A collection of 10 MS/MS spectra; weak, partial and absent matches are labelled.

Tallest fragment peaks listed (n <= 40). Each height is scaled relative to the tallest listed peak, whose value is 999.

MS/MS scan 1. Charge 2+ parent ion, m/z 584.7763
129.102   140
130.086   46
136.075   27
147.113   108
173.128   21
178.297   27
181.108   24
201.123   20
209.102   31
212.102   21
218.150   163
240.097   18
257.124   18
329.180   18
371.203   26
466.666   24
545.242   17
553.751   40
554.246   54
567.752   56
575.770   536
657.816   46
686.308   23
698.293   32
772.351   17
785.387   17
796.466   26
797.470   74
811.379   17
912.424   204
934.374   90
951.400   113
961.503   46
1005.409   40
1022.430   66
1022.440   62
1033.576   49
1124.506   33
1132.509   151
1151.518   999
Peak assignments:
147.113,y1+
218.150,y2+
698.293,y6+
811.379,y7+
912.424,y8+
257.124,b2+
951.400,b8+
1022.440,b9+
129.102,y1-H2O+
130.086,y1-NH3+
201.123,y2-NH3+
329.180,y3-H2O+
240.097,b2-NH3+
934.374,b8-NH3+
1005.409,b9-NH3+
575.770,parent-H2O++
Peptide candidates:
1. QQTLEAEEAK plus a sodium ion in place of a proton (+21.982 Da), site not determined - 0.90

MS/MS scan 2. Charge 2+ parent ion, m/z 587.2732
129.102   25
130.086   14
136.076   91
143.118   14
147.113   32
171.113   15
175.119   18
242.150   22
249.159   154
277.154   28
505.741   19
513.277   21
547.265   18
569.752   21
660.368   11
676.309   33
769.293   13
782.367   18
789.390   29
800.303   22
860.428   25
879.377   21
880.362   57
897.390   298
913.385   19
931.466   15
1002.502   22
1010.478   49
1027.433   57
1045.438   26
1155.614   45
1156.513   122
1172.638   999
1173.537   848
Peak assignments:
147.113,y1+
782.367,y6+
897.390,y7+
1010.478,y8+
505.741,y8++
277.154,b2+
800.303,b6+
913.385,b7+
1027.433,b8+
129.102,y1-H2O+
130.086,y1-NH3+
879.377,y7-H2O+
880.362,y7-NH3+
249.159,a2+
1173.537,parent+
136.076,imm. Y
Peptide candidates:
1. YIDQEELNK plus a sodium ion in place of a proton (+21.982 Da), site not determined - 0.90

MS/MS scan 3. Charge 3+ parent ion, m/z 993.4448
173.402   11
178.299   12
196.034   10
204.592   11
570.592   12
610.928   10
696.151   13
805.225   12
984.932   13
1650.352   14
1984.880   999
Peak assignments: none
Peptide candidates: no confident match

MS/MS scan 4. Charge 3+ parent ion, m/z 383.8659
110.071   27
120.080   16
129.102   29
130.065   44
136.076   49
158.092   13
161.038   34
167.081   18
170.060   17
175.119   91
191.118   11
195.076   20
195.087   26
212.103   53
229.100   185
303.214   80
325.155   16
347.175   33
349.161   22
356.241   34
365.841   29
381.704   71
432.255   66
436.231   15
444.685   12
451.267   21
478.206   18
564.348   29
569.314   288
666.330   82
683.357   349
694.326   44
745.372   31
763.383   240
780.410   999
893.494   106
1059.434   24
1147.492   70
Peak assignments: none
Peptide candidates: none found

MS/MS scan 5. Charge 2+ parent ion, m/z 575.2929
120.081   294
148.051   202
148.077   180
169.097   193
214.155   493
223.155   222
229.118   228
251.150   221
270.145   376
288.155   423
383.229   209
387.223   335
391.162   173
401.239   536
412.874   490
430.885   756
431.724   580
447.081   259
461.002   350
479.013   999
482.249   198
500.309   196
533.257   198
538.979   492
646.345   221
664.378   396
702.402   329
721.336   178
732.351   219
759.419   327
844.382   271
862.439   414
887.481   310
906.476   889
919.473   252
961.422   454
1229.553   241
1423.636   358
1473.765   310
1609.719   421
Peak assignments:
533.257,y4+
646.345,y5+
759.419,y6+
887.481,y7+
391.162,b3+
120.081,imm. F
Peptide candidates:
1. FDQLLAEE[+57.0215]K - 0.20
2. FDQLLAE[+57.0215]EK - 0.15
3. something else - 0.65
Same sequence; the site is what is uncertain.

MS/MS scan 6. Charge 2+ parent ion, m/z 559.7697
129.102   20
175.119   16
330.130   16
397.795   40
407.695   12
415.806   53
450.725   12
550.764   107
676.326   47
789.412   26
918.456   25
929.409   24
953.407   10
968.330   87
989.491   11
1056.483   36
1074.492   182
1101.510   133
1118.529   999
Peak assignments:
676.326,y5+
789.412,y6+
918.456,y7+
989.491,y8+
330.130,b3+
129.102,y1-H2O+
450.725,y7-H2O++
550.764,parent-H2O++
1118.529,parent+
Peptide candidates:
1. EAELEDERK - 0.90

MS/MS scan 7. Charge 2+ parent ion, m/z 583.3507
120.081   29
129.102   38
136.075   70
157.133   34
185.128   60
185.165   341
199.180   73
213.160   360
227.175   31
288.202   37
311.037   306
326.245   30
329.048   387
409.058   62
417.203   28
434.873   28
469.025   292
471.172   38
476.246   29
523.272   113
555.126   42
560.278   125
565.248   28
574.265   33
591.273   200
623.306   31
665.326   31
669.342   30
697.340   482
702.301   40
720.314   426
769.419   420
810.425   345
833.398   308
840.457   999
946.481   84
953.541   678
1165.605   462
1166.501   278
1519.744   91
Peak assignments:
769.419,y8+
840.457,y9+
953.541,y10+
213.160,b2+
326.245,b3+
129.102,y1-H2O+
185.165,a2+
Peptide candidates:
1. VLIAN[-17.0265]NGIAAVK - 0.20
2. VLIANN[-17.0265]GIAAVK - 0.20
3. something else - 0.60
Same sequence; the site is what is uncertain.

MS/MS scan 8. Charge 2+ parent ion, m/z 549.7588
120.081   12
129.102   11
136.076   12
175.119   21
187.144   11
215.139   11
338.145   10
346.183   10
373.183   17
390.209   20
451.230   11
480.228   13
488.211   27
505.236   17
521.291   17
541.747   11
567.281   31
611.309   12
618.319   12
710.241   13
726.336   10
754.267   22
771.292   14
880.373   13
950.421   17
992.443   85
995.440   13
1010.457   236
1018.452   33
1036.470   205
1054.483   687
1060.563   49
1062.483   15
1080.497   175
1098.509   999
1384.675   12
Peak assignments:
175.119,y1+
390.209,y3+
505.236,y4+
618.319,y5+
771.292,y6+
215.139,b2+
373.183,y3-NH3+
488.211,y4-NH3+
754.267,y6-NH3+
187.144,a2+
1098.509,parent+
Peptide candidates:
1. TLLDIDNTR + a calcium ion in place of two protons (+37.947 Da) (site open) - 0.40
2. something else - 0.60

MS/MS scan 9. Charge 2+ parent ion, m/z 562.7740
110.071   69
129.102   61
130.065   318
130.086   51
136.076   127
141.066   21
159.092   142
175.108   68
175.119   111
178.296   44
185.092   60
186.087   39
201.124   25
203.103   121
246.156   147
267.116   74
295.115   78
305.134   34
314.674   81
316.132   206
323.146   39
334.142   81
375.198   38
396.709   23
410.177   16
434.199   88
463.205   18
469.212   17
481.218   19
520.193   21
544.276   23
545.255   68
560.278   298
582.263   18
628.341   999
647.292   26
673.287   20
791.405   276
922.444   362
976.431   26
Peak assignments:
175.119,y1+
628.341,y6+
314.674,y6++
791.405,y7+
922.444,y8+
203.103,b2+
334.142,b3+
185.092,b2-H2O+
316.132,b3-H2O+
175.108,a2+
136.076,imm. Y
Peptide candidates:
1. TTMYPGIADR - 0.80
2. something else - 0.20

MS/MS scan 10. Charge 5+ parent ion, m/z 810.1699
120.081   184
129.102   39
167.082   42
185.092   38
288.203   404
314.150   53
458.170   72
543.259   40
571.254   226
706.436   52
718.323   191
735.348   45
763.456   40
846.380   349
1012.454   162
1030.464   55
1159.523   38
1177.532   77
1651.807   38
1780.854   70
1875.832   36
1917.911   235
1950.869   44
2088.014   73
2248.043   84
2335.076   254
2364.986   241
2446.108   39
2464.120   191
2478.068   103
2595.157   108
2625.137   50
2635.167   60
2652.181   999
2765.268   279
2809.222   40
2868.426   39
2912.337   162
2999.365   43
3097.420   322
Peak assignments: none
Peptide candidates: none found

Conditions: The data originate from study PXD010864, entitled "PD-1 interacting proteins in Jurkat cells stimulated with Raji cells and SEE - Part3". Species of origin: Homo sapiens. Digestion was done with trypsin. For these measurements the instrument was Orbitrap Fusion Lumos. Charge deconvolution was applied to those fragments whose charge was readable.